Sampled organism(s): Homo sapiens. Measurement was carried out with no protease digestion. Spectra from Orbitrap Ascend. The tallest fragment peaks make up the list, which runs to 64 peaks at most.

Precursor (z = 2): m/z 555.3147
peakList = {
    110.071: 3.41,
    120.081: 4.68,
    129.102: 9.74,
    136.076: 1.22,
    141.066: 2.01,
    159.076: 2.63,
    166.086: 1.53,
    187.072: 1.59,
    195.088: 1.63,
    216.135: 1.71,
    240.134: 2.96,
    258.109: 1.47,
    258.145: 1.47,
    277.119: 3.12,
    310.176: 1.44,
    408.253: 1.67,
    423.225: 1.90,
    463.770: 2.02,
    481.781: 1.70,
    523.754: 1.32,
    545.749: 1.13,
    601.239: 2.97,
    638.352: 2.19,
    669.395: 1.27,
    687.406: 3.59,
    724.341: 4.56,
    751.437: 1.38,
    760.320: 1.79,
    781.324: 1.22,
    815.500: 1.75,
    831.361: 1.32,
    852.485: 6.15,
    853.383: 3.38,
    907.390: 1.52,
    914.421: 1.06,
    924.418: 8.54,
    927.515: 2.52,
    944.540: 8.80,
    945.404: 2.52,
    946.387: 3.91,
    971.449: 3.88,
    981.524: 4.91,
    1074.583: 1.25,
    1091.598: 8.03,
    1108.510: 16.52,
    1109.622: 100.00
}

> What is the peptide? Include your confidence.
KETISKKEF
Assignment confidence: 99%

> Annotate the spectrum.
1109.622 (prec); 944.540 (b8); 852.485 (y7); 981.524 (y8); 120.081 (Imm-F); 687.406 (b6); 277.119 (y2-H2O); 240.134 (b2-H2O); 927.515 (b8-NH3); 638.352 (y5); 463.770 (b8-H2O 2+); 423.225 (y3); 815.500 (b7); 408.253 (b7 2+); 166.086 (y1); 258.145 (b2); 751.437 (y6); 669.395 (b6-H2O)
Further peaks fit a co-eluting peptide: GEAESRNSNF, 2+, precursor 555.74. Ions: 187.072 (b2); 258.109 (b3); 724.341 (y6); 831.361 (b8); 853.383 (y7); 924.418 (y8); 945.404 (b9)